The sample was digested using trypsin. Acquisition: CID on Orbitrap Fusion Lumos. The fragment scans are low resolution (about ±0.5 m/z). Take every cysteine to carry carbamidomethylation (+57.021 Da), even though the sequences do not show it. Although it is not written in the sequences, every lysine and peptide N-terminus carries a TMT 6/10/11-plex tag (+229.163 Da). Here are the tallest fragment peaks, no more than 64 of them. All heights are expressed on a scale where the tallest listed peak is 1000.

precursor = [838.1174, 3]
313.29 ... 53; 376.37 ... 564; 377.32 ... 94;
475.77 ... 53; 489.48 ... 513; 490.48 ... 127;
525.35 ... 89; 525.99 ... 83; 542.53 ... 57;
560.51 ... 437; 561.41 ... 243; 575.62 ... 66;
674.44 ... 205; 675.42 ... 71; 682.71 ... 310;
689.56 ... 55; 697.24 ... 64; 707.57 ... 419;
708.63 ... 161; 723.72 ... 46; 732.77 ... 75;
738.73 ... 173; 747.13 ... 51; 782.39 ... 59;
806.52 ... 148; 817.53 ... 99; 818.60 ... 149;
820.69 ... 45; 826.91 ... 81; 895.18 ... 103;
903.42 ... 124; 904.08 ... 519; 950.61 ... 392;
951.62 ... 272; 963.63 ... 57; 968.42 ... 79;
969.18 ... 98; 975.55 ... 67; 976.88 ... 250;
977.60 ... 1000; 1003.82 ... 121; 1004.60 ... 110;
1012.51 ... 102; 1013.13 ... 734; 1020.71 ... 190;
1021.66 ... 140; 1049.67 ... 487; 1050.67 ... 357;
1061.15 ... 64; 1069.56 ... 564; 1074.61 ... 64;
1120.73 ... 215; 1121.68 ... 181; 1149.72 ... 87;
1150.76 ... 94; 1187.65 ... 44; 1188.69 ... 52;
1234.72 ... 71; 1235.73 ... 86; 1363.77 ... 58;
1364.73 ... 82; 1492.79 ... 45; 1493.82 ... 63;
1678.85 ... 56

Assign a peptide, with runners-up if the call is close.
{"ESDIYIVANEEGQQFALK": 0.99}

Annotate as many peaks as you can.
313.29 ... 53 [?]; 376.37 ... 564 [y1]; 377.32 ... 94 [y1 isotope];
475.77 ... 53 [?]; 489.48 ... 513 [y2]; 490.48 ... 127 [y2 isotope];
525.35 ... 89 [b7^2+]; 525.99 ... 83 [?]; 542.53 ... 57 [y3-H2O];
560.51 ... 437 [y3]; 561.41 ... 243 [?]; 575.62 ... 66 [y8^2+];
674.44 ... 205 [b4]; 675.42 ... 71 [b4 isotope]; 682.71 ... 310 [b10^2+];
689.56 ... 55 [y4-H2O]; 697.24 ... 64 [y10^2+]; 707.57 ... 419 [y4];
708.63 ... 161 [y4 isotope]; 723.72 ... 46 [y11-H2O^2+]; 732.77 ... 75 [y11^2+];
738.73 ... 173 [?]; 747.13 ... 51 [b11^2+]; 782.39 ... 59 [?];
806.52 ... 148 [?]; 817.53 ... 99 [y5-H2O]; 818.60 ... 149 [y5-NH3];
820.69 ... 45 [?]; 826.91 ... 81 [?]; 895.18 ... 103 [?];
903.42 ... 124 [b14^2+]; 904.08 ... 519 [?]; 950.61 ... 392 [b6];
951.62 ... 272 [b6 isotope]; 963.63 ... 57 [y6]; 968.42 ... 79 [?];
969.18 ... 98 [?]; 975.55 ... 67 [?]; 976.88 ... 250 [y15^2+];
977.60 ... 1000 [?]; 1003.82 ... 121 [b16-H2O^2+]; 1004.60 ... 110 [?];
1012.51 ... 102 [b16^2+]; 1013.13 ... 734 [?]; 1020.71 ... 190 [y7];
1021.66 ... 140 [y7 isotope]; 1049.67 ... 487 [b7]; 1050.67 ... 357 [b7 isotope];
1061.15 ... 64 [?]; 1069.56 ... 564 [?]; 1074.61 ... 64 [?];
1120.73 ... 215 [b8]; 1121.68 ... 181 [b8 isotope]; 1149.72 ... 87 [y8];
1150.76 ... 94 [?]; 1187.65 ... 44 [?]; 1188.69 ... 52 [?];
1234.72 ... 71 [b9]; 1235.73 ... 86 [?]; 1363.77 ... 58 [b10];
1364.73 ... 82 [?]; 1492.79 ... 45 [b11]; 1493.82 ... 63 [?];
1678.85 ... 56 [?]

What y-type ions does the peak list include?
y1, y2, y3, y4, y6, y7, y8, y10, y11 and y15.

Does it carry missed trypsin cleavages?
Zero missed sites.

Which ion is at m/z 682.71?
It is b10^2+ at m/z 682.71: the first 10 residues (ESDIYIVANE), charge 2+.